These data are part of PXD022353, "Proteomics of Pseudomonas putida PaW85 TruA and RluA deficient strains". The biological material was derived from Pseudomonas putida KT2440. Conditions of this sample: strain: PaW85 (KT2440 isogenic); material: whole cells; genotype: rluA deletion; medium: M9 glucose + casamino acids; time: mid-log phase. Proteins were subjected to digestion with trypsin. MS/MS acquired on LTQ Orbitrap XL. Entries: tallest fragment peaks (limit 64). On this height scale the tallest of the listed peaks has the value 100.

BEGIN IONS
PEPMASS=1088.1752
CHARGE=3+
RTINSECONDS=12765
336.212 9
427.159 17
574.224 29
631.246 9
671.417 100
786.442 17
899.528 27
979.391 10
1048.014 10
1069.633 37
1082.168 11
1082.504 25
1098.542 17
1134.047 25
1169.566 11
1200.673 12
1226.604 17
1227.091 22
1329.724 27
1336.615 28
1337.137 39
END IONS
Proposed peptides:
1. QGSGNFGYNAATGEYGDMIEMGILDPAKVTR [90%]
Calculated mass: 3261.5071 Da
Precursor error: -1.0 ppm
Explained intensity: 88%
Bonds covered: 12 of 30
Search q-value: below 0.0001
Measured neutral mass: 3261.504 Da
Residues the ladder does not order: Q1-F6, G7-Y8, G13-I19, G22-I23, P26-R31
Fragment ions: 336.21 y6 2+, 427.16 b5-NH3, 574.22 b6-NH3, 631.25 b7-NH3, 671.42 y6, 786.44 y7, 899.53 y8, 979.39 b10-NH3, 1048.01 y19 2+, 1069.63 y10, 1082.17 precursor-H2O 3+, 1082.50 precursor-NH3 3+, 1098.54 y20 2+, 1134.05 y21 2+, 1169.57 y22 2+, 1200.67 y11, 1226.60 y23 2+, 1329.72 y12, 1336.62 y25 2+